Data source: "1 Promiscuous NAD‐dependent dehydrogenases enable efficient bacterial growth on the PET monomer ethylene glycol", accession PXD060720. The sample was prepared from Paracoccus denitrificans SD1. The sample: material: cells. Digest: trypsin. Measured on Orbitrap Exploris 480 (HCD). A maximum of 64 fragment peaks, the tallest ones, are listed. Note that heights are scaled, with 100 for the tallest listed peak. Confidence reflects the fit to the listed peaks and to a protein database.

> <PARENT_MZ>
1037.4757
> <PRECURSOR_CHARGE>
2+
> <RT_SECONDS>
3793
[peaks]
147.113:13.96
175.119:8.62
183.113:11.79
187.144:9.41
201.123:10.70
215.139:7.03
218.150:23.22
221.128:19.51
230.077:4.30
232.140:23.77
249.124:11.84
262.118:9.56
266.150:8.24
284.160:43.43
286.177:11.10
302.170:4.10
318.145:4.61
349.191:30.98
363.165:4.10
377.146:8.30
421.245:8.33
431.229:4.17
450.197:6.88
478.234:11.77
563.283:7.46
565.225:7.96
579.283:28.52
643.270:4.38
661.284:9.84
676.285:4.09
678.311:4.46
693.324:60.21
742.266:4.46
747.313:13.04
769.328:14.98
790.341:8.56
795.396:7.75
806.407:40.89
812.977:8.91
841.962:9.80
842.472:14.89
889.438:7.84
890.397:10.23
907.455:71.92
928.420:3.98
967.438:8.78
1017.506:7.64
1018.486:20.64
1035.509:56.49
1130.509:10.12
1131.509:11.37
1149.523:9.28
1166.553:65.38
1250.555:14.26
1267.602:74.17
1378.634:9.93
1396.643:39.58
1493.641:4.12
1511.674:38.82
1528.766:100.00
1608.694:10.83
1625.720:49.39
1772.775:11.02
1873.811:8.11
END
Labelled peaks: y1 147.113, y2 218.150, y3 349.191, y4 478.234, y5 579.283, y6 693.324, y7 806.407, y8 907.455, y9 1035.509, y10 1166.553, y11 1267.602, y12 1396.643, y13 1511.674, y14 1625.720, y15 1772.775, b2 201.123, b3 302.170, b5 563.283, b6 678.311, y8-18 889.438, y9-18 1017.506, y9-17 1018.486, y10-17 1149.523, y12-18 1378.634, y14-17 1608.694, y16-18^2+ 928.420, b2-18 183.113, b3-18 284.160, b4-18 431.229, b6-17 661.284, b8-18 890.397, int(TL-28) 187.144, int(TL) 215.139, int(TF-28) 221.128, int(ND) 230.077, int(TF) 249.124, int(FN) 262.118, int(TFN) 363.165, int(FND) 377.146, int(STFN) 450.197
Best match: ISTFNDETMQTLNTEMAK
How sure: 99%
Mass error: -1.3 ppm; Share of listed intensity explained: 73%; Bond coverage: 16 of 17; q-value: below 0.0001; Protein: Carboxyl-terminal protease (Pden_2508, A1B501); Residues: 203-220; Neutral mass: 2072.937 Da